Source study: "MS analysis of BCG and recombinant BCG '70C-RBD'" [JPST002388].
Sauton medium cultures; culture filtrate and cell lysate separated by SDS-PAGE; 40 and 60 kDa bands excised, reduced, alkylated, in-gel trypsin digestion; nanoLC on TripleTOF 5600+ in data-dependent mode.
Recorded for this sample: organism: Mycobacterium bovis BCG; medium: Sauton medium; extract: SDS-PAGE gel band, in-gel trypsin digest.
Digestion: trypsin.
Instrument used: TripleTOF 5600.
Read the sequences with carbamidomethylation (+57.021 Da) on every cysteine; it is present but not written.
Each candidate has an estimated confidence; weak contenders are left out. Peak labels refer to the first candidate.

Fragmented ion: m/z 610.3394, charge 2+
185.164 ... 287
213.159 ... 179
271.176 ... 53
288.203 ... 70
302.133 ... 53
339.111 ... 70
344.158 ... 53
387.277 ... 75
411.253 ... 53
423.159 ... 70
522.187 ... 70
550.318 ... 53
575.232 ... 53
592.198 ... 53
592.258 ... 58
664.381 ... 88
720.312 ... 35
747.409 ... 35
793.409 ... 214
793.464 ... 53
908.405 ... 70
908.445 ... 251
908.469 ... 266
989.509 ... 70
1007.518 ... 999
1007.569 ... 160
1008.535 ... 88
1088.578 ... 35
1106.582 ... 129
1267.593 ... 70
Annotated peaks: y8 1007.52, a2 185.16, y7 908.45, y6 793.41, b2 213.16, y9 1106.58, y5 664.38, y3 387.28, y2 288.20, y8-H2O 989.51, y2-NH3 271.18, y9-H2O 1088.58
Interpretation: IVVDENYVLR (0.99)
Formula: C55H90N14O17; Cleavages seen: 7 of 9; Peptide ends: one end was not made by the enzyme; Stretches of unproven order: N6-Y7, L9-R10